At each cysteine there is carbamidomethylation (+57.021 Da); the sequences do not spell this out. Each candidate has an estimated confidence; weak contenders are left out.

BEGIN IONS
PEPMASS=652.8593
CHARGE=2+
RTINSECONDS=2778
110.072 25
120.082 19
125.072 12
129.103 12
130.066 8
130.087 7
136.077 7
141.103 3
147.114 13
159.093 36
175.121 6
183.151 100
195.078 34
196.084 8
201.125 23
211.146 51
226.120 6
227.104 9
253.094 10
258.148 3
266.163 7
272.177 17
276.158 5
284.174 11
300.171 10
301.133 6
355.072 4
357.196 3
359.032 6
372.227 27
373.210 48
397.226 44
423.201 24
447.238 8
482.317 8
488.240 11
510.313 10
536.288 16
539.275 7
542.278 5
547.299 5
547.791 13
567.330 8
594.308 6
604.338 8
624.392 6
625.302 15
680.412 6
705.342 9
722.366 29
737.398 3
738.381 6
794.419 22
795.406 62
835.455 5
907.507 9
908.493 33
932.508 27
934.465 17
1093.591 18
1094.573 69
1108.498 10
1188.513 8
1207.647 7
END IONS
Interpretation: PIWIGLHDPQ[Deamidated]K
How sure: 99%
Mass error: +8.9 ppm; Explained intensity: 66%; Bonds covered: 10 of 10; Taxon: Homo sapiens; Precursor neutral mass: 1303.704 Da
Fragment assignments: 110.072: imm H; 129.103: y1-H2O; 130.087: y1-NH3; 147.114: y1; 159.093: imm W; 183.151: a2; 211.146: b2; 227.104: int(PQ[Deamidated]); 253.094: int(HD); 258.148: y2-H2O; 272.177: int(IW-CO); 276.158: y2; 300.171: int(IW); 357.196: int(WIG); 373.210: y3; 397.226: b3; 423.201: int(GLHD); 482.317: a4; 488.240: y4; 510.313: b4; 539.275: y9-NH3^2; 547.791: y9^2; 567.330: b5; 604.338: y10^2; 625.302: y5; 680.412: b6; 738.381: y6; 795.406: y7; 908.493: y8; 932.508: b8; 1094.573: y9; 1207.647: y10

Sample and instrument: The origin of the sample is Homo sapiens. Fragmentation used: HCD.